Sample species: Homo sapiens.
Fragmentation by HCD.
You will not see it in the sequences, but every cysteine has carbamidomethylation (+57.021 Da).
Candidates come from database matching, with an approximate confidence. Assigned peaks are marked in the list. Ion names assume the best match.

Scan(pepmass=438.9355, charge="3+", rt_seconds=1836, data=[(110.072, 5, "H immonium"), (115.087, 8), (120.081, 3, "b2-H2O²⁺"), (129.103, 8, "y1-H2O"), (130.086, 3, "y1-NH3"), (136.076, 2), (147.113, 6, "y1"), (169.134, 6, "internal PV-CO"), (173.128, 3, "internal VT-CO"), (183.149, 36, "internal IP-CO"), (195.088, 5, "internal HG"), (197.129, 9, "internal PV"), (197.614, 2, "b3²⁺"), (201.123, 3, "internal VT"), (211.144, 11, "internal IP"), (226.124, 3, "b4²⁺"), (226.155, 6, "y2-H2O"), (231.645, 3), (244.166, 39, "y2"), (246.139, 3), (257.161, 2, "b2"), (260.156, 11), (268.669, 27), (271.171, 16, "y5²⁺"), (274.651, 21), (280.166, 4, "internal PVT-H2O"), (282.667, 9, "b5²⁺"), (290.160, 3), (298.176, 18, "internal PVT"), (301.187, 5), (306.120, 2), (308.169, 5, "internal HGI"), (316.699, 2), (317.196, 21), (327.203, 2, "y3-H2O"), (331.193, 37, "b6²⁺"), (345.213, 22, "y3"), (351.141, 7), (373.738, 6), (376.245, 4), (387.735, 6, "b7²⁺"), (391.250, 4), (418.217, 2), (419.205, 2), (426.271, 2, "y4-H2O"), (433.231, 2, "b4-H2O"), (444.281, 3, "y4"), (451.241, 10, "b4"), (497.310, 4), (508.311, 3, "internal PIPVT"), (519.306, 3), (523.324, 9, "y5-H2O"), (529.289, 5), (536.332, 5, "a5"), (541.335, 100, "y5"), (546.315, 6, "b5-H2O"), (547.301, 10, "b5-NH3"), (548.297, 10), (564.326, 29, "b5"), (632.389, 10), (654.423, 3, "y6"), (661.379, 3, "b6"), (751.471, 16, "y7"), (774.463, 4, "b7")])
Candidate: KQHGIPIPVTPK
How sure: 99%
Modified residues: none; Cleavages seen: 10 of 11; Protein: Argininosuccinate synthase (ASS1, P00966); Location: 165-176; Taxon: Homo sapiens